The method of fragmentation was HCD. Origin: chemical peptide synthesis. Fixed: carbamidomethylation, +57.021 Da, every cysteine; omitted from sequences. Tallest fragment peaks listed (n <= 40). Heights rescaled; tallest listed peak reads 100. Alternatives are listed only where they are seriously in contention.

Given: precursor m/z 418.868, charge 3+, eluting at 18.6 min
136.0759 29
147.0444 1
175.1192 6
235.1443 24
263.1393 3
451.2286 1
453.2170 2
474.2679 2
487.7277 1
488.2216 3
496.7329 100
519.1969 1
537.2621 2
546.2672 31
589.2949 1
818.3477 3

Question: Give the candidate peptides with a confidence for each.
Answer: YVSCRDALDR [firm, 99%]

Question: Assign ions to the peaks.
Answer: Imm-Y 136.0759 | y1+ 175.1192 | a2+ 235.1443 | b2+ 263.1393 | y7++ 453.2170 | y4+ 474.2679 | y8-H2O++ 487.7277 | y8-NH3++ 488.2216 | y8++ 496.7329 | int(SCRD) 519.1969 | y9-H2O++ 537.2621 | y9++ 546.2672 | y5+ 589.2949